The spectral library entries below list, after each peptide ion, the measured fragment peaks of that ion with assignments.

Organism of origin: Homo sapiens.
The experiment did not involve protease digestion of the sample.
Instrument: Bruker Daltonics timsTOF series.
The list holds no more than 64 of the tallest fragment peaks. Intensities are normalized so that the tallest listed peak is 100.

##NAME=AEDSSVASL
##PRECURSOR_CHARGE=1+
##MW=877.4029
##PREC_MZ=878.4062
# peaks
- 207.071/15.5
- 240.111/19.5
- 272.083/26.8
- 316.116/25.2 <b3>
- 327.161/18.5
- 332.102/12.8 <internal EDS>
- 341.133/19.2
- 385.135/25.9 <b4-H2O>
- 386.128/14.7
- 401.154/17.1
- 403.133/34.1 <b4>
- 414.187/12.6
- 427.141/23.0
- 442.184/19.8
- 445.148/17.0
- 454.156/75.4
- 456.160/17.7
- 460.202/19.0
- 464.160/15.9
- 472.164/100.0 <b5-H2O>
- 474.194/21.4
- 476.268/15.1 <y5>
- 483.160/17.4
- 484.222/18.2
- 487.219/22.3
- 490.171/39.0 <b5>
- 499.180/18.5
- 514.209/17.4
- 517.253/16.8
- 519.155/22.3
- 525.210/28.2
- 528.232/24.0
- 543.214/74.3
- 544.240/36.7
- 553.207/27.6
- 555.205/30.5
- 561.238/59.1 <a6>
- 571.226/93.9 <b6-H2O>
- 572.246/20.3
- 578.235/18.5
- 589.241/26.6 <b6>
- 601.235/22.7
- 618.278/20.7
- 620.143/14.2
- 624.267/18.0
- 642.270/28.6 <b7-H2O>
- 648.269/17.1
- 654.305/12.6
- 658.270/14.6
- 660.276/19.2 <b7>
- 662.286/16.3
- 677.321/12.9
- 682.265/15.2
- 695.302/12.8
- 711.278/13.1
- 729.300/40.2 <b8-H2O>
- 747.316/17.9 <b8>
- 792.354/15.0
- 797.378/17.5
- 809.391/19.0
- 817.418/13.0
- 826.335/16.8
- 835.337/24.4
- 860.394/48.1 <precursor-H2O>
Confidence: 0.99

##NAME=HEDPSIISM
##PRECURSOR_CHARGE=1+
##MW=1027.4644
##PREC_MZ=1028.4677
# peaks
- 296.165/15.7
- 298.071/10.3
- 313.128/10.5
- 363.038/10.5
- 377.178/16.4
- 382.133/21.8 <b3>
- 383.260/25.6
- 389.122/13.3
- 411.244/12.8
- 427.133/11.2
- 467.251/10.4
- 478.247/10.5
- 483.224/18.1
- 507.247/10.3
- 510.092/12.0
- 521.171/19.4
- 529.226/10.3
- 544.209/28.2
- 545.256/14.2
- 567.218/12.9
- 591.229/13.0
- 592.170/11.1
- 609.215/15.2
- 625.275/13.1
- 628.268/13.4
- 633.291/13.2
- 647.335/56.1 <y6>
- 649.196/12.2
- 651.295/30.0 <a6>
- 654.217/13.8
- 655.309/14.7
- 662.289/36.1
- 663.208/14.1
- 668.210/10.3
- 679.298/100.0 <b6>
- 683.333/11.0
- 691.261/11.8
- 693.253/11.8
- 695.236/10.7
- 697.251/12.5
- 717.334/11.5
- 719.312/29.3
- 726.278/12.5
- 727.413/11.6
- 741.325/10.7
- 748.327/11.5
- 762.374/48.0
- 764.147/11.6
- 764.389/28.2 <a7>
- 792.382/85.1 <b7>
- 797.628/11.5
- 812.355/12.6
- 849.308/12.1
- 861.399/32.8 <b8-H2O>
- 872.345/11.2
- 879.403/35.7 <b8>
- 891.407/14.4 <y8>
- 913.398/10.4
- 946.429/19.6
- 967.486/21.3
- 994.484/10.6
- 1001.488/16.9
- 1010.454/35.9 <precursor-H2O>
- 1030.096/15.2
Confidence: 0.99

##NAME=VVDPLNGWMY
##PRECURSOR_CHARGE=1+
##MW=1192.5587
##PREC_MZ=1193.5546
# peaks
- 325.180/5.3 <internal PLN>
- 326.173/2.2 <internal DPL>
- 341.145/2.1
- 358.142/3.3
- 375.142/2.7 <internal GWM>
- 382.206/2.4 <internal PLNG>
- 411.213/3.2 <b4>
- 440.204/4.9
- 489.180/3.1
- 496.233/2.0
- 496.300/2.8
- 523.223/2.9
- 524.302/7.6 <b5>
- 527.258/2.8
- 540.285/2.6
- 553.253/2.2
- 568.288/8.3 <internal PLNGW>
- 572.232/2.4
- 593.327/4.3
- 596.298/3.3
- 610.346/5.0 <a6>
- 613.250/2.3
- 623.293/2.6
- 638.348/29.6 <b6>
- 650.332/4.1
- 654.287/2.2
- 655.317/9.4
- 665.351/3.8
- 667.356/5.2
- 670.271/8.2 <y5>
- 671.264/2.9 <y5 13C>
- 677.344/2.8 <b7-H2O>
- 678.344/10.7 <b7-NH3>
- 682.294/4.3
- 683.312/14.7
- 695.368/41.1 <b7>
- 699.325/11.2 <internal PLNGWM>
- 733.387/3.7
- 749.397/2.6
- 752.396/3.1
- 765.346/8.0
- 782.377/3.8
- 791.376/3.3
- 797.331/3.4
- 814.348/9.3
- 835.421/3.0
- 836.415/11.1
- 853.452/5.9 <a8>
- 855.496/2.7
- 863.370/7.0 <y7-NH3>
- 864.417/14.2 <b8-NH3>
- 880.399/24.9 <y7>
- 881.439/100.0 <b8>
- 895.379/3.2
- 898.469/2.4
- 913.431/7.2
- 936.506/2.2
- 951.486/2.8
- 979.404/2.4
- 984.494/4.4 <a9>
- 995.434/24.6 <y8>
- 1012.487/33.1 <b9>
- 1014.497/3.8
- 1176.538/10.9 <precursor-NH3>
Confidence: 0.99